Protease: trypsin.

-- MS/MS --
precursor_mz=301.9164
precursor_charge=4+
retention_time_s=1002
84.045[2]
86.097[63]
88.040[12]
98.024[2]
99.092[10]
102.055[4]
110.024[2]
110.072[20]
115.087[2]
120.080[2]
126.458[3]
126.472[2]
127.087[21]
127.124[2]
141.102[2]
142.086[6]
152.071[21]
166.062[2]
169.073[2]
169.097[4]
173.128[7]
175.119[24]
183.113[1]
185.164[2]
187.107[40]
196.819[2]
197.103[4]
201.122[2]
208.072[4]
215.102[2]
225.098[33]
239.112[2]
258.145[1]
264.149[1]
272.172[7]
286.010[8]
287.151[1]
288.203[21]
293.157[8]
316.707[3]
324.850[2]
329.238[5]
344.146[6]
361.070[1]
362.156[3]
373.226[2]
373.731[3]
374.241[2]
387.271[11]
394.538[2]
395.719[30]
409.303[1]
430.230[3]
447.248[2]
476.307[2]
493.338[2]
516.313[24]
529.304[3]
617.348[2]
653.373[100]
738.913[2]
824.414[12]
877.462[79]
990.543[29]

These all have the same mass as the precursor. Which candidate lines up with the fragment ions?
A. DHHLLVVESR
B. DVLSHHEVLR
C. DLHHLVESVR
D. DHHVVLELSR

B fits best.

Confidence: 99%
Peak annotations:
- y1, 175.119
- y2, 288.203
- y3, 387.271
- y4, 516.313
- y5, 653.373
- y6(2+), 395.719
- y6(3+), 264.149
- y7, 877.462
- y7(3+), 293.157
- y8, 990.543
- b2, 215.102
- y7-H2O(2+), 430.230
- a1, 88.040
- a2, 187.107
- internal-LS-CO, 173.128
- internal-LS-H2O, 183.113
- internal-SH-CO, 197.103
- internal-LS, 201.122
- internal-SH, 225.098
- internal-SHH-H2O, 344.146
- internal-SHH, 362.156
- immonium E-H2O, 84.045
- immonium L/I, 86.097
- immonium E, 102.055
- immonium H, 110.072